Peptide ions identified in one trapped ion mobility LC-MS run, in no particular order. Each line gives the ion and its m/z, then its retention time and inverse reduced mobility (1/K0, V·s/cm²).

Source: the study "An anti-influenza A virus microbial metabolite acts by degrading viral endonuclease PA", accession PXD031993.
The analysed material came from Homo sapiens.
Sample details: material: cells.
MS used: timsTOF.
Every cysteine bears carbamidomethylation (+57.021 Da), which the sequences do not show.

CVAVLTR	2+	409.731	20.8	0.770
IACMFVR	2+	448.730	36.5	0.797
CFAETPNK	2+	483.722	11.9	0.817
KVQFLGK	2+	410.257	17.3	0.777
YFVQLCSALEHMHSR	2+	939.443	53.2	1.198
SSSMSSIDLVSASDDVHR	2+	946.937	41.4	1.235
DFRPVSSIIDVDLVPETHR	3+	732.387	71.5	0.971
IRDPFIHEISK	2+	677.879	30.6	0.989
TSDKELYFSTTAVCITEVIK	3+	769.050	72.0	0.939
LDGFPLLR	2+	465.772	65.1	0.805
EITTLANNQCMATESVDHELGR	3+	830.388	46.3	1.052
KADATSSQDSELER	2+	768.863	8.0	1.015
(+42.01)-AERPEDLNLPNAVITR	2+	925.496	58.0	1.148
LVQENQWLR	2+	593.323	39.6	0.912
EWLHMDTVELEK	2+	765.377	53.5	1.032
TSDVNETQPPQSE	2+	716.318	12.9	0.952
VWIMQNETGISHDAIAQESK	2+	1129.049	48.6	1.257
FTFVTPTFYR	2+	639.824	69.7	0.945
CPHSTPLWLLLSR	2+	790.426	72.3	1.056
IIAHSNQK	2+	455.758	5.8	0.825
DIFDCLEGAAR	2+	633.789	65.1	0.920
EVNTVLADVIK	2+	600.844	58.7	0.924
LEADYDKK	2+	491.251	7.9	0.834
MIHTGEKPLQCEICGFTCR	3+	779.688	40.7	0.907
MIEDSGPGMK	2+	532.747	17.1	0.852
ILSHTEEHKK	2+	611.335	3.8	0.922
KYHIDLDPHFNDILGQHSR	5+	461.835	49.7	0.827
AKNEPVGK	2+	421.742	3.7	0.767
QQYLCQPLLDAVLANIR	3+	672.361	88.6	0.946
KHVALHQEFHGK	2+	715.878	7.2	1.014
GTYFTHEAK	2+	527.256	10.3	0.886
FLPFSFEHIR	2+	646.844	63.5	0.983
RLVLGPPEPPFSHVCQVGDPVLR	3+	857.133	62.2	0.990
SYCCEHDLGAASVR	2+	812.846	18.8	1.054
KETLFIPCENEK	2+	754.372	33.8	1.019
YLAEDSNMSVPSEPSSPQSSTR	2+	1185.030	36.6	1.229
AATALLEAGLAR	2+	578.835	49.2	0.925
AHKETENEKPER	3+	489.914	2.3	0.804
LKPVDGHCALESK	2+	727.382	12.1	1.049
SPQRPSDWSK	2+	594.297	9.6	0.905
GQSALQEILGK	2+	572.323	54.3	0.899
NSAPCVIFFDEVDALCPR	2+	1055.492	84.5	1.211
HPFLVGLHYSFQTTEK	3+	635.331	51.0	0.922
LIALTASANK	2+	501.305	30.6	0.850
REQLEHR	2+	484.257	4.4	0.811
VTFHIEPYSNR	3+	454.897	35.9	0.791
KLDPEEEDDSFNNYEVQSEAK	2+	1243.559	35.6	1.286
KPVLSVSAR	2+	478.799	14.8	0.848
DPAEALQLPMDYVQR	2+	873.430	71.1	1.093
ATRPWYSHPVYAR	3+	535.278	24.5	0.882
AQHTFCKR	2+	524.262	6.4	0.870
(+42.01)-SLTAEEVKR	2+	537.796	8.5	0.889
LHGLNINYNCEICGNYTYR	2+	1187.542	49.7	1.261
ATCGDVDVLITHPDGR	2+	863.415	38.5	1.147
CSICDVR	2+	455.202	14.3	0.814
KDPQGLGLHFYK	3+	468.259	33.2	0.809
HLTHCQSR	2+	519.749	2.0	0.855
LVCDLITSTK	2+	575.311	39.4	0.915